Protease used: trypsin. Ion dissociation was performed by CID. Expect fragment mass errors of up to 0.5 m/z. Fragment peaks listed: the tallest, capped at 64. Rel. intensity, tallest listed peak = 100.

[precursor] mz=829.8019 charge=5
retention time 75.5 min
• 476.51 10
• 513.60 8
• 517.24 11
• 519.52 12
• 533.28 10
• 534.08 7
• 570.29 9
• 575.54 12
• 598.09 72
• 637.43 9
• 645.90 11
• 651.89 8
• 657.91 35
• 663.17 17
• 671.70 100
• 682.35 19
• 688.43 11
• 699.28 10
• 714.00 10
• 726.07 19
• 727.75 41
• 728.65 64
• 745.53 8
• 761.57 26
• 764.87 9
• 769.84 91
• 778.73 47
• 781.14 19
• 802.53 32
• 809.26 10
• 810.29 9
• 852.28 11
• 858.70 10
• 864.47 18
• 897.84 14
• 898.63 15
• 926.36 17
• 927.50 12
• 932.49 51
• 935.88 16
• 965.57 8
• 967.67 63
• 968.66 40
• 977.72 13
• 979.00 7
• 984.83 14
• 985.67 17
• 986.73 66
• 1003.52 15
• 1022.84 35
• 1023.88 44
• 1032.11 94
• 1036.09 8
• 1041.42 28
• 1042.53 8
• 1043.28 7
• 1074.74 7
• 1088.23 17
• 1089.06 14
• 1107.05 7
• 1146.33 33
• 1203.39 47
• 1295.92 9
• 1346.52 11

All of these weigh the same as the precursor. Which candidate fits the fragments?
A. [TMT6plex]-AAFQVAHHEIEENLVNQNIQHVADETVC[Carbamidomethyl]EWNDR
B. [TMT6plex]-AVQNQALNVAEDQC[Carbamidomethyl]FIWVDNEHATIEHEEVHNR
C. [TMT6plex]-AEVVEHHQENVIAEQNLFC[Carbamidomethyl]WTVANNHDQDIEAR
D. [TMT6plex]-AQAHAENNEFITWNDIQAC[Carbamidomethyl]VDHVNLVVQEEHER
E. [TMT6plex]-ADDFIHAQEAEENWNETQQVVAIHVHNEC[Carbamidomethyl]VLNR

[TMT6plex]-AQAHAENNEFITWNDIQAC[Carbamidomethyl]VDHVNLVVQEEHER, candidate D.

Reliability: confident, 99%
Interpreted peaks:
mz,ion
570.29,y4
699.28,y5
926.36,y7
513.60,y8 2+
967.67,y16 2+
1088.23,y18 2+
1295.92,y21 2+
1346.52,y22 2+
637.43,b4
476.51,b7 2+
533.28,b8 2+
598.09,b9 2+
671.70,b10 2+
727.75,b11 2+
778.73,b12 2+
802.53,y13 2+ or y20 3+
927.50,y7 iso1